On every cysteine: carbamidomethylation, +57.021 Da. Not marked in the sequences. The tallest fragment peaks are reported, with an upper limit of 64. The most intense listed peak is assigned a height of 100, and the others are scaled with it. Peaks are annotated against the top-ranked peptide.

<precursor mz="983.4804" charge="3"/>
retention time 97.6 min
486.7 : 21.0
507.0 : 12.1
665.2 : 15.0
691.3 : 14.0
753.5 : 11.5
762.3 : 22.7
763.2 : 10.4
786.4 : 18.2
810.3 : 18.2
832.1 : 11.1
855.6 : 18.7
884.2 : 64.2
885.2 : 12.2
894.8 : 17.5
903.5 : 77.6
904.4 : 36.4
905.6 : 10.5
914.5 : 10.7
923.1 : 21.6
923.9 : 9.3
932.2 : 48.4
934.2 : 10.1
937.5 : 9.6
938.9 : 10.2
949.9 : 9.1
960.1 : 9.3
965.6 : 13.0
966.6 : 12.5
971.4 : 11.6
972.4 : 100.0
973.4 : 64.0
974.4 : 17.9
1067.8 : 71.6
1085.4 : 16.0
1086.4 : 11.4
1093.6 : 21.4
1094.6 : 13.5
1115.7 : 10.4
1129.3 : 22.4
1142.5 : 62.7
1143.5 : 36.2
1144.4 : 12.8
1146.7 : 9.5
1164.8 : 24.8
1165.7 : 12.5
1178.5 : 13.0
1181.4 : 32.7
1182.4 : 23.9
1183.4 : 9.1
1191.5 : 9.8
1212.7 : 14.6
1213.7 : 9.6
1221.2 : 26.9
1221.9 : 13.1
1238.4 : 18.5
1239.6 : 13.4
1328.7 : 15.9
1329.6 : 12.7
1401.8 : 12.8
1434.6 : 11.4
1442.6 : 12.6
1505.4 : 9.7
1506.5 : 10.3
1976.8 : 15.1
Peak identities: 507.0 y4, 691.3 y6, 762.3 y7, 972.4 y9, 486.7 y9++, 1142.5 y11, 1328.7 y12, 1442.6 y13, 855.6 y16++, 884.2 y17++, 1181.4 b9, 1238.4 b10, 1434.6 b12, 753.5 b13++, 810.3 b14++, 903.5 b15++, 932.2 b16++, 1093.6 b19++, 1129.3 b20++, 1164.8 b21++, 1221.2 b22++, 894.8 b15-NH3++ or b15-H2O++, 763.2 y7 iso1, 973.4 y9 iso1, 1143.5 y11 iso1, 1182.4 b9 iso1, 1239.6 b10 iso1, 1329.6 y12 iso1
Assignment: DYLMSTHFWGPVANWGLPIAAINDMK selected as M+1
Est. probability: 90%
Molecular formula: C137H199N33O36S2; Bonds covered: 12 of 25; Measured neutral mass: 2947.419 Da (M+1 peak); Stretches of unproven order: D1-W9, P11-V12, P18-I19, N23-K26

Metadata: Protease used: trypsin. Fragmented using CID. MS2 resolution: low (0.5 m/z tolerance).